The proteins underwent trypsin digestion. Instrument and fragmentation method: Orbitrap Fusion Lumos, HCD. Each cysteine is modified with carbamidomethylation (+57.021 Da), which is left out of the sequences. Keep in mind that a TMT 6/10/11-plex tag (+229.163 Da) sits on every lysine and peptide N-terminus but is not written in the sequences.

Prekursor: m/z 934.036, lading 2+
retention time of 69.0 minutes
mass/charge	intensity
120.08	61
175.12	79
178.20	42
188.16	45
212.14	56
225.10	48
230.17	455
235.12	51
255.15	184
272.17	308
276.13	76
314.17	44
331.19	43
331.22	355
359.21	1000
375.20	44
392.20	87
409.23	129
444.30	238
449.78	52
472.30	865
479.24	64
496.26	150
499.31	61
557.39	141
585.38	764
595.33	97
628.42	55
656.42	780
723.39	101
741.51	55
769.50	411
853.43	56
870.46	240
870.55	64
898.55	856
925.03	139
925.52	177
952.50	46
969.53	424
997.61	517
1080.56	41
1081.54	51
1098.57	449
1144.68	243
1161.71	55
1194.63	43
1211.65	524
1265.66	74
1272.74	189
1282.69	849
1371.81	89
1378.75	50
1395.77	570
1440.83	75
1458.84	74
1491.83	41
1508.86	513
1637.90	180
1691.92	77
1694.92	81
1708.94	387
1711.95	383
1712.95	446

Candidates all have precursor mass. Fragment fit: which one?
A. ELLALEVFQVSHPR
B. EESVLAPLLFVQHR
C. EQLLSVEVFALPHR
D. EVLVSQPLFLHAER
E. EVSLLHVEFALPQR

Candidate A. The counts of b and y ions that match are 24 for A, 3 for B, 5 for C, 4 for D and 3 for E.

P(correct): 99%
Annotated peaks:
* 359.21 = b1
* 472.30 = b2
* 898.55 = b6
* 1282.69 = y11
* 656.42 = b4
* 585.38 = b3
* 1395.77 = y12
* 1211.65 = y10
* 997.61 = b7
* 1508.86 = y13
* 230.17 = cleaved tag
* 1098.57 = y9
* 969.53 = y8
* 769.50 = b5
* 331.22 = a1
* 272.17 = y2
* 1144.68 = b8
* 870.46 = y7
* 444.30 = a2
* 1272.74 = b9
* 255.15 = y2-NH3
* 925.52 = prec-NH3^2
* 496.26 = y4
* 557.39 = a3
* 925.03 = prec-H2O^2
* 409.23 = y3
* 723.39 = y6
* 595.33 = y5
* 1371.81 = b10
* 392.20 = y3-NH3
* 175.12 = y1
* 276.13 = internal-FQ
* 1440.83 = b11-H2O
* 1265.66 = y11-NH3
* 1458.84 = b11
* 479.24 = y4-NH3
* 870.55 = a6
* 120.08 = immonium F
* 853.43 = y7-NH3
* 628.42 = a4
* 741.51 = a5
* 235.12 = internal-HP
* 1081.54 = y9-NH3
* 1378.75 = y12-NH3
* 225.10 = internal-SH
* 952.50 = y8-NH3
* 375.20 = internal-VFQ
* 314.17 = internal-ALE
* 1194.63 = y10-NH3
* 1491.83 = y13-NH3
* 1080.56 = y9-H2O